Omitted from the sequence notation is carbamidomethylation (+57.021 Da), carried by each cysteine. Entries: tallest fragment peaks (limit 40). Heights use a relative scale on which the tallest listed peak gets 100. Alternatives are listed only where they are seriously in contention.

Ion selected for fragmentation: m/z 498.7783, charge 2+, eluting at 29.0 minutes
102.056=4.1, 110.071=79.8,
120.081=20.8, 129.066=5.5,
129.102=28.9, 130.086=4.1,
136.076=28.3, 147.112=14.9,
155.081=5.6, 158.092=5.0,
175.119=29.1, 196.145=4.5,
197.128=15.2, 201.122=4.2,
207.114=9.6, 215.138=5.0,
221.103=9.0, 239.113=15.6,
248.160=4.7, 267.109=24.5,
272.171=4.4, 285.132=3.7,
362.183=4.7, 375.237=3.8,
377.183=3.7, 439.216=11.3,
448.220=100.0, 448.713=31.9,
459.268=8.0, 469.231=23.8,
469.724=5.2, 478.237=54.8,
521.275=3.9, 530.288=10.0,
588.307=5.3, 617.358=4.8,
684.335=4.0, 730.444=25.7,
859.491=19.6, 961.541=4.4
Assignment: HELLESIR [0.99]
Modifications: none
Calculated monoisotopic mass: 995.5400 Da
Precursor error: +2.1 ppm
Source protein: Tropinone reductase (PTTT1_LOCUS22318, A0A8J9X6L0)
Position in protein: 73-80
Protein's organism: Phaeodactylum tricornutum
Order not fixed by the main ion series: L4-E5, S6-I7
Ion assignments: immonium E = 102.056, immonium H = 110.071, y1-NH3 = 158.092, y1 = 175.119, a2 = 239.113, b2 = 267.109, b3-H2O = 362.183, y3 = 375.237, y5 = 617.358, y6 = 730.444, y7 = 859.491

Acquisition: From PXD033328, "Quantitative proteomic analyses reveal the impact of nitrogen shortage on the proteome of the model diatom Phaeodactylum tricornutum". This sample is of Phaeodactylum tricornutum origin. Sample details: strain: Pt1 CCMP2561; material: cells; time: 7 days. Protease: trypsin. Acquired on Q Exactive HF with HCD.